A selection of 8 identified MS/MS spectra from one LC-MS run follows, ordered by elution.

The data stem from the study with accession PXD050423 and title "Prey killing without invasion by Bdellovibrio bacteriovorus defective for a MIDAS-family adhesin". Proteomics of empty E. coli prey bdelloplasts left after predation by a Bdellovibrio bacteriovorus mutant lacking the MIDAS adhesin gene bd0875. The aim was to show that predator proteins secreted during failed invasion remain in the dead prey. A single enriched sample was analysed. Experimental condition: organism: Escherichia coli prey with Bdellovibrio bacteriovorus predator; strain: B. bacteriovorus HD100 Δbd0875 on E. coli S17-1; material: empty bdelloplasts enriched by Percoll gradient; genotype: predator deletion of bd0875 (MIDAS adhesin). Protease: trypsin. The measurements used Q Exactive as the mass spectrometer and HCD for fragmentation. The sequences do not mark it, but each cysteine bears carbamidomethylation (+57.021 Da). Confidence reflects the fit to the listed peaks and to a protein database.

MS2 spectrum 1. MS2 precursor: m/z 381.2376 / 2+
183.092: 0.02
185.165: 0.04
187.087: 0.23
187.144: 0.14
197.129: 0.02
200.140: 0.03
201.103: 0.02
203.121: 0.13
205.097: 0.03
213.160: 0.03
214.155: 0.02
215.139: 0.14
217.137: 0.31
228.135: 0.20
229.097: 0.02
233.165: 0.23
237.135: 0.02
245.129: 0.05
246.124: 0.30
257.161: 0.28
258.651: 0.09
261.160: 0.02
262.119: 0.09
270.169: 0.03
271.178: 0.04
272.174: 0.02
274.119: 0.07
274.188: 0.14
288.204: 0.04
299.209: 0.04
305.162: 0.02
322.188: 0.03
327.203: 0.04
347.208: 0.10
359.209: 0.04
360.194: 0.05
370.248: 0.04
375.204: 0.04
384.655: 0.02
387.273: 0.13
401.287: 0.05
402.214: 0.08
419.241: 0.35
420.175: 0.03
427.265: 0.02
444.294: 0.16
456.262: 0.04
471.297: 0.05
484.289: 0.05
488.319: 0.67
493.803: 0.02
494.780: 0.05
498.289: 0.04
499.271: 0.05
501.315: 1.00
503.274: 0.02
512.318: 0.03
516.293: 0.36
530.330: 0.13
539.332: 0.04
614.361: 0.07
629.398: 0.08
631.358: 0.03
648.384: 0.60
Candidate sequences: {"IFGGIVR": "very strong, 99%"}
Calculated monoisotopic mass: 760.4596 Da; Cleavage: one end was not made by the enzyme
What each peak is:
y2	274.188
y3	387.273
y4	444.294
y5	501.315
y6	648.384
b2	261.160
b4	375.204
y2-NH3	257.161
y3-NH3	370.248
y4-NH3	427.265
y5-NH3	484.289
y6-NH3	631.358
a2	233.165
a4	347.208
int(GGI)	228.135
int(FGG)	262.119
int(GGIV)	327.203

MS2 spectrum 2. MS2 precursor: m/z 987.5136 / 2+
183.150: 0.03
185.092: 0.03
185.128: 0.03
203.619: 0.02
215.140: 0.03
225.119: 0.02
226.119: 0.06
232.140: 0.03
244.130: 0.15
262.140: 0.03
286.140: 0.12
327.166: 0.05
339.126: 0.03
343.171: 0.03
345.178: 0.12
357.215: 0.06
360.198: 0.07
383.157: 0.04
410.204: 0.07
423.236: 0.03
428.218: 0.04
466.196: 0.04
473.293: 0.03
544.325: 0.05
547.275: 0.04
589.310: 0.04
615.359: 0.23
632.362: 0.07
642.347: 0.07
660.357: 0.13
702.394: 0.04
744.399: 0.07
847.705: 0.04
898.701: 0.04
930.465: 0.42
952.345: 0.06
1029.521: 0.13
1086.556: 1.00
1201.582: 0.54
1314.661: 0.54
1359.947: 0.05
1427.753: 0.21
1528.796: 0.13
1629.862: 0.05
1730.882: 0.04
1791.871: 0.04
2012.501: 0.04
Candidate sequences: {"KDTTTIIDGVGEEAAIQGR": "very strong, 98%"}
Calculated monoisotopic mass: 1973.0065 Da; Cleavage: one end was not made by the enzyme
What each peak is:
y2	232.140
y3	360.198
y5	544.325
y6	615.359
y7	744.399
y9	930.465
y10	1029.521
y11	1086.556
y12	1201.582
y13	1314.661
y14	1427.753
y15	1528.796
y16	1629.862
y17	1730.882
b2	244.130
b3	345.178
b5	547.275
b6	660.357
y3-NH3	343.171
b2-H2O	226.119
b3-H2O	327.166
b4-H2O	428.218
b6-H2O	642.347
a6	632.362
int(AI)	185.128
int(TI)	215.140
int(IDG)	286.140

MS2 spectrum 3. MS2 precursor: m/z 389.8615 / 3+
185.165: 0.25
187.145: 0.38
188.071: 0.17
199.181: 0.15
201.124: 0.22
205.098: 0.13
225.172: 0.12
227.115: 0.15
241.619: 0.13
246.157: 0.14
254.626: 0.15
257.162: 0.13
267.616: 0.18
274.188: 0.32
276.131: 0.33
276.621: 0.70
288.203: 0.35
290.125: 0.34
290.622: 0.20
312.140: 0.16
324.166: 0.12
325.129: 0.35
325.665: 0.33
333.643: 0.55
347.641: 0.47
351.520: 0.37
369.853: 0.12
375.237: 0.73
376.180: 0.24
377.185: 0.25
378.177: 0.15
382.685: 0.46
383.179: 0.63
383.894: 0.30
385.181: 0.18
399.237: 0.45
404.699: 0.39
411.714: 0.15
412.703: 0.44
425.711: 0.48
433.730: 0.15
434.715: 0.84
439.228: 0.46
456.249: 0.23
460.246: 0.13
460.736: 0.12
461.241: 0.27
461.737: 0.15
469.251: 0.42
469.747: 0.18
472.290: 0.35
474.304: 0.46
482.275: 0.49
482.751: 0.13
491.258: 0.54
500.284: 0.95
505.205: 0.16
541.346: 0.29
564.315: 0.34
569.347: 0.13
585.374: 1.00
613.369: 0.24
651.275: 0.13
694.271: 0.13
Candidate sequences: {"DALLENVTVR with a calcium ion in place of two protons (+37.947 Da); the site is not settled": "strong, 90%"}
What each peak is:
y2	274.188
y3	375.237
y4	474.304
y6^2	378.177
y7^2	434.715
y8^2	491.258
y9^3	351.520
b6	694.271
y2-NH3	257.162
y7-H2O^2	425.711
y8-NH3^2	482.751

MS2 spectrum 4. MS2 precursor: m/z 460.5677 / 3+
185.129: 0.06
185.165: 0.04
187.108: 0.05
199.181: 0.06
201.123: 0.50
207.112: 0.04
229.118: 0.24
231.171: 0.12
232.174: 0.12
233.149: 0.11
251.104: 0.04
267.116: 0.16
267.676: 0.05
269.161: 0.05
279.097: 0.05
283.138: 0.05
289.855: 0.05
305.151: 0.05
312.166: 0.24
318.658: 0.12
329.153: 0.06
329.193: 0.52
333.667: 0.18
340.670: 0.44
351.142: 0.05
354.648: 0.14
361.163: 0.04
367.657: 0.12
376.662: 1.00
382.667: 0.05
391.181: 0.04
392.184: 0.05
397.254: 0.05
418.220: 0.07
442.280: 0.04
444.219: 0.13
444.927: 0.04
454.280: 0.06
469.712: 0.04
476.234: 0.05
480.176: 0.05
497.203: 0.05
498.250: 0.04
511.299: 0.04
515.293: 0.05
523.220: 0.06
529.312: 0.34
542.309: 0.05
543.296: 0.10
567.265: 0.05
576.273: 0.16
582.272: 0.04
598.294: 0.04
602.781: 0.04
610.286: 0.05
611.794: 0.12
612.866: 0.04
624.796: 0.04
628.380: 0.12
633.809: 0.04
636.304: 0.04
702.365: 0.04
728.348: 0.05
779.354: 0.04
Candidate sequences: {"LAAETIDVSLPGR plus a calcium ion in place of two protons (+37.947 Da), site not determined": "strong, 90%"}
What each peak is:
y3	329.193
y4	442.280
y5	529.312
y6	628.380
y7^2	391.181
y9^2	498.250
y11^2	598.294
y12^2	633.809
b2	185.129
y3-NH3	312.166
y5-H2O	511.299
y7-NH3^2	382.667
y12-H2O^2	624.796

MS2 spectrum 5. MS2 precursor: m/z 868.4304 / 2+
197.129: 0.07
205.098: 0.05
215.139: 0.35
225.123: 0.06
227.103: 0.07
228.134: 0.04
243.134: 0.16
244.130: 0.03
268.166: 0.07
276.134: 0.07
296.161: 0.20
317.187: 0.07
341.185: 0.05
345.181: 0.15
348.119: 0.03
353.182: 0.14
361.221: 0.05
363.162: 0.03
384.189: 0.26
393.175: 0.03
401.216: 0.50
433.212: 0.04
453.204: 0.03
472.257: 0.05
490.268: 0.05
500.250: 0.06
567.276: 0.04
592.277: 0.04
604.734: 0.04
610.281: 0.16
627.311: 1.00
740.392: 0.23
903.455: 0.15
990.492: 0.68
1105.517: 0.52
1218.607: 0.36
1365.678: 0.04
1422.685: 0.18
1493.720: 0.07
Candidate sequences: {"ELAGFLDSYIPEPER": "very strong, 99%"}
Calculated monoisotopic mass: 1734.8465 Da; Cleavage: one end was not made by the enzyme
What each peak is:
y3	401.216
y5	627.311
y6	740.392
y7	903.455
y8	990.492
y9	1105.517
y10	1218.607
y11	1365.678
y12	1422.685
y13	1493.720
b2	243.134
y3-NH3	384.189
y5-NH3	610.281
b2-H2O	225.123
b3-H2O	296.161
b4-H2O	353.182
b5-H2O	500.250
a2	215.139
int(GF)	205.098
int(PE)	227.103
int(AGF)	276.134
int(GFLD)	433.212

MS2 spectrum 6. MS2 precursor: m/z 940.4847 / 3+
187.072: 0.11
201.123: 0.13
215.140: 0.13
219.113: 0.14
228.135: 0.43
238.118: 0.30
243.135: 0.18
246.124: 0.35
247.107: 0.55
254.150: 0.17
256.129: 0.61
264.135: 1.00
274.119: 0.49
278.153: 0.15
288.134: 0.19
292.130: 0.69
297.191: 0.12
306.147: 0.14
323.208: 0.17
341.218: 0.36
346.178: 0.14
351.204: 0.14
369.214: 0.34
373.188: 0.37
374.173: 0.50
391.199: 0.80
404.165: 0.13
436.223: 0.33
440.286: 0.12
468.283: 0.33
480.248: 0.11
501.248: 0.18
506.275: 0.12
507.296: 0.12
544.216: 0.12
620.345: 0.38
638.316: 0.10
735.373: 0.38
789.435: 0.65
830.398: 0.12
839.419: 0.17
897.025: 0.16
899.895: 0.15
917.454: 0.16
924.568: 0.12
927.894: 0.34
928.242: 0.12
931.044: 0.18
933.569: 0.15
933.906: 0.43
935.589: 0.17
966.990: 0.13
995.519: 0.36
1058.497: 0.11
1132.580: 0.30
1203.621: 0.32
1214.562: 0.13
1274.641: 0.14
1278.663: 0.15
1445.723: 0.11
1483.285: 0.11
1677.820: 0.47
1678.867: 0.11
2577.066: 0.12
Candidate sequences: {"QYVQPGTIVGVGTGSTAAHFIDALGTMK": "strong, 90%"}
Calculated monoisotopic mass: 2818.4324 Da; Cleavage: one end was not made by the enzyme
What each peak is:
y2	278.153
y4	436.223
y6	620.345
y7	735.373
y9	995.519
y10	1132.580
y11	1203.621
y12	1274.641
y17	1677.820
y17^2	839.419
y19^2	917.454
y20^2	966.990
b2	292.130
b3	391.199
y14-NH3	1445.723
y17-H2O^2	830.398
b2-H2O	274.119
b3-H2O	373.188
b3-NH3	374.173
b4-H2O	501.248
a2	264.135
int(DA)	187.072
int(TI)	215.140
int(VQ)	228.135
int(PGT-H2O)	238.118
int(PGT)	256.129
int(PGTI)	369.214
int(PGTIV)	468.283

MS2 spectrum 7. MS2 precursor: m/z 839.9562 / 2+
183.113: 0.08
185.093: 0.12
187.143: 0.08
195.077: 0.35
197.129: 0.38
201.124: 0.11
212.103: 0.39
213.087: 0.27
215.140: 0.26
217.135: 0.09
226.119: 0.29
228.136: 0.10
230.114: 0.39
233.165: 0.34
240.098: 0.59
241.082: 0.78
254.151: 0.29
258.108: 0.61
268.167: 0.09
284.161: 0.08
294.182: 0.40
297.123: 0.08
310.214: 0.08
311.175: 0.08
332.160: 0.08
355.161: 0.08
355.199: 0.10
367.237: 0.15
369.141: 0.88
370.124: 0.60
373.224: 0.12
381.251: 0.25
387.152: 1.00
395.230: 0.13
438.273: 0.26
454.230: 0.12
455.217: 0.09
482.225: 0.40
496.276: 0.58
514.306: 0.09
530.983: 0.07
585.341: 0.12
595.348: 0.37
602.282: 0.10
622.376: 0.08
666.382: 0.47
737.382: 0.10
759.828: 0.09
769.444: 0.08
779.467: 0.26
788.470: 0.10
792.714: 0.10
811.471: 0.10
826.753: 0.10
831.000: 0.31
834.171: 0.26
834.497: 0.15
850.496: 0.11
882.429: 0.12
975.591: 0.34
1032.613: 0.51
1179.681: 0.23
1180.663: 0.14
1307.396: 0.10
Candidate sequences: {"QEEIFGPVLAVTTFK": "very strong, 99%"}
Calculated monoisotopic mass: 1677.8978 Da; Cleavage: one end was not made by the enzyme
What each peak is:
y2	294.182
y3	395.230
y4	496.276
y5	595.348
y6	666.382
y7	779.467
y9	975.591
y10	1032.613
y11	1179.681
b2	258.108
b3	387.152
b2-H2O	240.098
b2-NH3	241.082
b3-H2O	369.141
b3-NH3	370.124
b4-H2O	482.225
b8-H2O	882.429
a2	230.114
int(VT-H2O)	183.113
int(PV)	197.129
int(VT)	201.124
int(GPV)	254.151
int(PVL)	310.214
int(GPVL)	367.237
int(PVLA)	381.251

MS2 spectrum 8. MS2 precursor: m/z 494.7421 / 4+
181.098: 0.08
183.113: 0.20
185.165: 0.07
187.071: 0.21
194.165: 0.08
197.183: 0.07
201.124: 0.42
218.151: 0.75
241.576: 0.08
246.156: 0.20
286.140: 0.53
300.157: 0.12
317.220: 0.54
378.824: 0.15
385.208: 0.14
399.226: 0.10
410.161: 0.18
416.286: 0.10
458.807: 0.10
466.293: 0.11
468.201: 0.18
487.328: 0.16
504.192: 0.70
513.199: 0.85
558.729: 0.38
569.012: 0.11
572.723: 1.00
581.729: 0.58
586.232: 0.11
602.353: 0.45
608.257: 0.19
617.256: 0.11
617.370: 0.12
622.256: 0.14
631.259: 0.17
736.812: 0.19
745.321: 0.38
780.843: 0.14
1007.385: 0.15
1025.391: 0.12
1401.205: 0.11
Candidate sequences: {"EVDWTQLDHVIDAVVAK with a calcium ion in place of two protons (+37.947 Da); the site is not settled": "strong, 90%"}
What each peak is:
y2	218.151
y3	317.220
y4	416.286
y5	487.328
y6	602.353
b8	1025.391
b9^2	581.729
b10^2	631.259
b12^2	745.321
b13^2	780.843
y2-NH3	201.124
b8-H2O	1007.385
b9-H2O^2	572.723
b10-H2O^2	622.256
b12-NH3^2	736.812
int(DA)	187.071
int(DAV)	286.140
int(IDA)	300.157
int(DAVV)	385.208
int(VIDA)	399.226